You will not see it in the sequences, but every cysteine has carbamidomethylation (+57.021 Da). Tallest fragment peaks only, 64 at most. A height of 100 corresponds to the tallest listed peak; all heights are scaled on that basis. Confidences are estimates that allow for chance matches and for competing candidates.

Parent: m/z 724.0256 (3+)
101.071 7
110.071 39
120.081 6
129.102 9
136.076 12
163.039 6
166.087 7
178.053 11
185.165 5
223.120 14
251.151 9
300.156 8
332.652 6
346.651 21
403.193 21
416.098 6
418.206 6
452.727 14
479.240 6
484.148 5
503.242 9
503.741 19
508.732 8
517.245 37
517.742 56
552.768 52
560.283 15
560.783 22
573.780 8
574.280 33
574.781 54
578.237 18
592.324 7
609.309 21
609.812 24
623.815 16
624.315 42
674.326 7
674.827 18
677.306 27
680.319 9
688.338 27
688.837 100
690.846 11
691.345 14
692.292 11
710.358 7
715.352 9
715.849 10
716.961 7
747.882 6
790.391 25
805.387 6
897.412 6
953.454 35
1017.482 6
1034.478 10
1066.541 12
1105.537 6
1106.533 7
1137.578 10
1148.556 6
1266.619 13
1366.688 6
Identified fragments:
b10++	552.768
imm(H)	110.071
b9++	517.245
y8	953.454
y6	677.306
y7	790.391
b11++ 13C	609.812
y10-NH3++	560.783
b11++	609.309
b7++	403.193
b6++	346.651
y5	578.237
y12-NH3++	674.827
y10-H2O++	560.283
b12++ 13C	691.345
b8++	452.727
y11	1266.619
imm(Y)	136.076
y9	1066.541
b12++	690.846
b6	692.292
y10	1137.578
b2	251.151
int VEA	300.156
y4	418.206
b7	805.387
Putative peptide: HLCGSHLVEALYLVCGERG, probability 99%
Monoisotopic mass: 2169.0459 Da
Precursor mass error: +4.2 ppm
Intensity explained: 47%
Bond coverage: 11 of 18
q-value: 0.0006
Observed mass: 2169.055 Da
Order not shown by the fragments: H1-L2, C3-H6, G16-G19

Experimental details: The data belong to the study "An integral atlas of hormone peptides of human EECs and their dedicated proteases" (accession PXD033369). The biological source of the sample is Homo sapiens. Sample details: genotype: CPE knockout. The samples were not digested with a protease. These spectra were measured on Orbitrap Exploris 480.